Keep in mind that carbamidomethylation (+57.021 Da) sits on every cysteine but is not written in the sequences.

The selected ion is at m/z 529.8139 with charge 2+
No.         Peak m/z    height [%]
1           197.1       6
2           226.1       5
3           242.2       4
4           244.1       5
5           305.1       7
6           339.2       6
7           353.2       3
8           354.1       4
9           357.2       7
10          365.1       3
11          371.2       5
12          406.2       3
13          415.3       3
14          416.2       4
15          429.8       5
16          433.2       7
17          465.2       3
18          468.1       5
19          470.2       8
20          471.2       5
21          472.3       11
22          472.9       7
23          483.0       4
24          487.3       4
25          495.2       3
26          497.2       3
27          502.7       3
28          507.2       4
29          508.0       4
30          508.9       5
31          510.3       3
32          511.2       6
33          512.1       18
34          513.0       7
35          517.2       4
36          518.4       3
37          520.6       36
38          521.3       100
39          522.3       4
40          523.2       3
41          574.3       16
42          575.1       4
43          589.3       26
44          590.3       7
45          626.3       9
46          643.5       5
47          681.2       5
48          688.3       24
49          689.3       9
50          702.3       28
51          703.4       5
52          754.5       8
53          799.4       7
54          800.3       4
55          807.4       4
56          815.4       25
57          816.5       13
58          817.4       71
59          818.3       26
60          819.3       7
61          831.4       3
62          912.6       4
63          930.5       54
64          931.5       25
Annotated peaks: 242.2 = b2 | 305.1 = y3 | 353.2 = b3-H2O | 354.1 = b3-NH3 | 371.2 = b3 | 416.2 = y4-NH3 | 433.2 = y4 | 470.2 = b4 | 510.3 = b5-NH3 | 520.6 = parent-H2O(2+) | 589.3 = y6 | 590.3 = y6 13C | 626.3 = b6 | 688.3 = y7 | 689.3 = y7 13C | 754.5 = b7 | 799.4 = y8-H2O | 817.4 = y8 | 818.3 = y8 13C | 930.5 = y9 | 931.5 = y9 13C
Candidate peptides:
#1 KIEVGVQTGK: 99%
Modified residues: none | Formula: C46H83N13O15 | Monoisotopic mass: 1057.6132 Da | Mass error: +0.1 ppm | Intensity explained: 48% | Backbone bonds with an ion: 6 of 9 | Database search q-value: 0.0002

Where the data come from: The sample material stems from Ceratopteris richardii. Enzyme used for proteolysis: trypsin. Tandem mass spectra were obtained on Orbitrap Fusion. Fragment tolerance: 0.5 m/z.